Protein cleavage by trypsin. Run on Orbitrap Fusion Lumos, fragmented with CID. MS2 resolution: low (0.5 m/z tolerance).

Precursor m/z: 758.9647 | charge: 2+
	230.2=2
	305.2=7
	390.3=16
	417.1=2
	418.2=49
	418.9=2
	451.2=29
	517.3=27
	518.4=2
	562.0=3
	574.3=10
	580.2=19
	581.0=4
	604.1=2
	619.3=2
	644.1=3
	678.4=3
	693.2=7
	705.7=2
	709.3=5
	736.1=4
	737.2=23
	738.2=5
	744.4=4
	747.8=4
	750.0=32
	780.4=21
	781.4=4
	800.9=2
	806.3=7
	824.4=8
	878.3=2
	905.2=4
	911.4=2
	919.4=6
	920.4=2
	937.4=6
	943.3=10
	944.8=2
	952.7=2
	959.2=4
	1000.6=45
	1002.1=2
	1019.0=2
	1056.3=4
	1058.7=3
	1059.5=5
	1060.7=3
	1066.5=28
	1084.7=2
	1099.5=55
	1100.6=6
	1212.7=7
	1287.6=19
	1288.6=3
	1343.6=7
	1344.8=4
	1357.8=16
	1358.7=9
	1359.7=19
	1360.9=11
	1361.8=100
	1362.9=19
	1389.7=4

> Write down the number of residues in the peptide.
Number of residues: 8.

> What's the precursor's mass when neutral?
Using (m/z − 1.00728) × 2, the mass is 1515.915 Da.

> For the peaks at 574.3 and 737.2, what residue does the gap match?
The interval measures 162.9 and matches tyrosine (Y), residue mass 163.1.

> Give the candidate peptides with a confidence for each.
1. [TMTpro]-IVGYSIEK[TMTpro], confident, 99%

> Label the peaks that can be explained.
390.3 a1, 418.2 b1, 451.2 y1, 517.3 b2, 518.4 b2 13C, 574.3 b3, 580.2 y2, 693.2 y3, 737.2 b4, 738.2 b4 13C, 750.0 parent-H2O 2+, 780.4 y4, 781.4 y4 13C, 806.3 b5-H2O, 824.4 b5, 919.4 b6-H2O, 920.4 b6-H2O 13C, 937.4 b6, 943.3 y5, 1000.6 y6, 1066.5 b7, 1099.5 y7, 1100.6 y7 13C

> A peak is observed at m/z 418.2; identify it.
Ion: b1. m/z: 418.2. Corresponds to the first residue (I), charge 1+.

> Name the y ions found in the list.
y1, y2, y3, y4, y5, y6 and y7.

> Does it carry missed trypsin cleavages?
Missed cleavages: none.